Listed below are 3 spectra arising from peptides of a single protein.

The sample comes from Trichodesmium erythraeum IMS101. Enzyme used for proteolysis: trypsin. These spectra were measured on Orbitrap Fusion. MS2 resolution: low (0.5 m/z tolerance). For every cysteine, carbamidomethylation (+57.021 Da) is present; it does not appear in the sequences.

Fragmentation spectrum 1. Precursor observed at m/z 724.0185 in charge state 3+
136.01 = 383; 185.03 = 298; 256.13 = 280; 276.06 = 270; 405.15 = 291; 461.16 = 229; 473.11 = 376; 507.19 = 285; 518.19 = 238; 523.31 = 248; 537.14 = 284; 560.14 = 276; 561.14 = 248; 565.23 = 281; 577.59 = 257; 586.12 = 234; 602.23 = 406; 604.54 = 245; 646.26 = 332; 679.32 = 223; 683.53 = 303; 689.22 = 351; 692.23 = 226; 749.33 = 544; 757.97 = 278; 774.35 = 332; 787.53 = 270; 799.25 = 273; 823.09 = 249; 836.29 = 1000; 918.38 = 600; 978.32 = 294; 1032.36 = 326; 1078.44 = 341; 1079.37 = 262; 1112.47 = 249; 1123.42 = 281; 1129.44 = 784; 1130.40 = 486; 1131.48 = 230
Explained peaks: imm(Y) at 136.01; y2+ at 276.06; y3+ at 405.15; y4+ at 518.19; b5-NH3+ at 560.14; y10++ at 565.23; y5+ at 646.26; b6-NH3+ at 689.22; y6+ at 774.35; b7-NH3+ at 836.29; y8+ at 918.38; y9+ at 1032.36; y10-NH3+ at 1112.47; y10+ at 1129.44; y10+ M+1 at 1130.40
First choice: QTYIAEFSTPNGSQQIETR, very high, 99%

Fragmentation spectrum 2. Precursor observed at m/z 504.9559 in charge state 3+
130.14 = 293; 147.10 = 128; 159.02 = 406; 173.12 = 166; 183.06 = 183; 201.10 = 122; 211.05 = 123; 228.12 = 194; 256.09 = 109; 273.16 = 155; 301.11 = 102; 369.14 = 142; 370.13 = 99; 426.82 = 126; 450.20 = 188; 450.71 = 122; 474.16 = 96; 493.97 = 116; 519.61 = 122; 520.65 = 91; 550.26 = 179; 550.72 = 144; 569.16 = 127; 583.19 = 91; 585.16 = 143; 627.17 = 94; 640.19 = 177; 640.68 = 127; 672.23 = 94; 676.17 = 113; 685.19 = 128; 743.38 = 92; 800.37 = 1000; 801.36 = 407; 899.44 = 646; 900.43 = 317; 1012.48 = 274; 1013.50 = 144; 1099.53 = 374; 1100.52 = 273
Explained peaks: y1+ at 147.10; imm(W) at 159.02; b2-NH3+ at 211.05; b2+ at 228.12; y8++ at 450.20; y4+ at 474.16; y10++ at 550.26; b10++ at 569.16; y6+ at 743.38; y7+ at 800.37; y7+ M+1 at 801.36; y8+ at 899.44; y8+ M+1 at 900.43; y9+ at 1012.48; y9+ M+1 at 1013.50; y10+ at 1099.53; y10+ M+1 at 1100.52
First choice: LNWSLVGLRPTEK, very high, 99%

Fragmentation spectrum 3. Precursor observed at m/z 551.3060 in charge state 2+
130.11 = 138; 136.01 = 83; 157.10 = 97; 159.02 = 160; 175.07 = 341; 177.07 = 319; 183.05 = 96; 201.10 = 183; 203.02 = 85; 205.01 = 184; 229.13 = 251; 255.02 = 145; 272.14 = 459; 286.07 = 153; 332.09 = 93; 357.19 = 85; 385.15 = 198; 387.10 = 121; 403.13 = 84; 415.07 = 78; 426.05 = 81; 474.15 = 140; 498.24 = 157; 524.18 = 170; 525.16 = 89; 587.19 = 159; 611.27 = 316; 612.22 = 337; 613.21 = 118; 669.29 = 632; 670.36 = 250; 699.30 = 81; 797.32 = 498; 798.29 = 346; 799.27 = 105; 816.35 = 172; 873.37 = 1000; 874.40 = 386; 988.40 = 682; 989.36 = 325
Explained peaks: y1-H2O+ at 157.10; y1+ at 175.07; a2+ at 201.10; b2+ at 229.13; y2-NH3+ at 255.02; y2+ at 272.14; b3+ at 286.07; y3+ at 385.15; b4-H2O+ at 415.07; y4+ at 498.24; b6-NH3+ at 587.19; y5+ at 612.22; y5+ M+1 at 613.21; y6+ at 669.29; y6+ M+1 at 670.36; b7-H2O+ at 699.30; y7+ at 816.35; y8+ at 873.37; y8+ M+1 at 874.40; y9+ at 988.40; y9+ M+1 at 989.36
First choice: IDGFGNLIPR, very high, 99%

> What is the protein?
Coproporphyrinogen III oxidase (Tery_2218, Q112X7).

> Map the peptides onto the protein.
LNWSLVGLRPTEK (254-266), QTYIAEFSTPNGSQQIETR (267-285), IDGFGNLIPR (335-344).

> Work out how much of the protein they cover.
Sequence coverage: 42/482 residues, 9%.